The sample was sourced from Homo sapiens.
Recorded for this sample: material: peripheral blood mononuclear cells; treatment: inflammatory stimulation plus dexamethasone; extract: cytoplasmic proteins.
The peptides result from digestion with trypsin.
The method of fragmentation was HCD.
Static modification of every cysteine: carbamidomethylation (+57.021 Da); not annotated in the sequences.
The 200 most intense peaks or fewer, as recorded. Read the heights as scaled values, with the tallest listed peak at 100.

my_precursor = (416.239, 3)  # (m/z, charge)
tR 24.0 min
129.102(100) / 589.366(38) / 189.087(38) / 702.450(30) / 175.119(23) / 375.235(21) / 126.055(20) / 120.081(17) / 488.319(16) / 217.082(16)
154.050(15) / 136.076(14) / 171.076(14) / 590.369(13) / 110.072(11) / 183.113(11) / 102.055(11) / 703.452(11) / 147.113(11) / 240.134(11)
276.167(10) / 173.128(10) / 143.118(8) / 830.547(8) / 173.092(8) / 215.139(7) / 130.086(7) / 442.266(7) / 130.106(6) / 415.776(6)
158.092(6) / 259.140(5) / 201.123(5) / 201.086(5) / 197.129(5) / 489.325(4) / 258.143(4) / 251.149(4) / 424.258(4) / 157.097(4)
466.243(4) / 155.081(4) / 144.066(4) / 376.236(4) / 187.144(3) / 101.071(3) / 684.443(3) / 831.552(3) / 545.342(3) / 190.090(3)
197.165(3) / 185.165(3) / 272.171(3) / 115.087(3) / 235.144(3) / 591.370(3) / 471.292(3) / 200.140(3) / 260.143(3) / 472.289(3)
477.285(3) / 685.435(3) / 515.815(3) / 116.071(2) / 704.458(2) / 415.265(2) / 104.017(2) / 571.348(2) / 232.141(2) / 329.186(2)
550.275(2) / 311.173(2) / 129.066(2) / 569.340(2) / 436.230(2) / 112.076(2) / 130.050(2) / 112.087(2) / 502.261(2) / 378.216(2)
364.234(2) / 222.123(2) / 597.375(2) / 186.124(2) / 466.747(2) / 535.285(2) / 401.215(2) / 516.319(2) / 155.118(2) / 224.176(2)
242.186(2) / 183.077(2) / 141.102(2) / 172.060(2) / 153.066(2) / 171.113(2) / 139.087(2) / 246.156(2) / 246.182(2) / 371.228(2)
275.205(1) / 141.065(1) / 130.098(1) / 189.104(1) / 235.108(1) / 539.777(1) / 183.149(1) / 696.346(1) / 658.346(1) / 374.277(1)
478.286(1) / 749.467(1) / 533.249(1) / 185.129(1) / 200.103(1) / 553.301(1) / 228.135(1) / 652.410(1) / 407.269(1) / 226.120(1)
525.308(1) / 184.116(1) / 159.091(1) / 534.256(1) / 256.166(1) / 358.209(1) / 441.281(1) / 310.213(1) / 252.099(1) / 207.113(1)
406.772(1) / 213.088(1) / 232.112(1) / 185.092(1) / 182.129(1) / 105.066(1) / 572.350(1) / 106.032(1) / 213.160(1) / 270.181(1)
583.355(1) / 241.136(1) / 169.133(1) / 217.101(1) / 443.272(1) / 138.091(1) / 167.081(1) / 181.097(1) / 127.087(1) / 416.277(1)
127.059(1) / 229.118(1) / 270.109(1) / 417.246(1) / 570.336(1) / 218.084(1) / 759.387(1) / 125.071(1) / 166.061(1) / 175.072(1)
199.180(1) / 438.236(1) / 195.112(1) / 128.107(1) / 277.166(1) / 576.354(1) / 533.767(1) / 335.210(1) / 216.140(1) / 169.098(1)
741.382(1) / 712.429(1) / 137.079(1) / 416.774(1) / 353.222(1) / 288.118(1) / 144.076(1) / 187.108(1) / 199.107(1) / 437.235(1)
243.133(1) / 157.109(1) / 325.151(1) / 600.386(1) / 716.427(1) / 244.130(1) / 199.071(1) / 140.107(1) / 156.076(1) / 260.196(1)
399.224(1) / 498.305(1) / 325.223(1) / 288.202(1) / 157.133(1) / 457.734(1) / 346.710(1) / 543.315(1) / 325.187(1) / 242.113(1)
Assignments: 175.119 y1 +R, 276.167 y2 +T, 375.235 y3 +V, 488.319 y4 +L, 589.366 y5 +T, 702.450 y6 +L, 830.547 y7 +K, 515.815 y9++ +AE, 217.082 b2 +SE, 288.118 b3 +A, 658.346 b6 +EKL, 759.387 b7 +T, 157.109 y1-H2O, 158.092 y1-NH3, 259.140 y2-NH3, 358.209 y3-NH3, 471.292 y4-NH3, 684.443 y6-H2O, 406.772 y7-H2O++, 199.071 b2-H2O, 270.109 b3-H2O, 741.382 b7-H2O, 189.087 a2, 371.228 int(EKL), 442.266 int(AEKL), 102.055 E immonium, 112.087 R-NH3 immonium, 190.090 a2 13C, 218.084 b2 13C, 376.236 y3 13C, 443.272 int(AEKL) 13C, 489.325 y4 13C, 516.319 y9++ 13C, 590.369 y5 13C, 591.370 y5 13C2, 703.452 y6 13C, 704.458 y6 13C2, 831.552 y7 13C
Putative peptide: SEAEKLTLVTR
Certainty: 99%
Modified residues: none | Chemical formula: C53H95N15O19 | Monoisotopic mass: 1245.6929 Da | Share of listed intensity explained: 37% | From protein: TRAF3-interacting JNK-activating modulator (TRAF3IP3, Q9Y228) | Residues: 402-412 | Species: Homo sapiens | Neutral mass: 1245.695 Da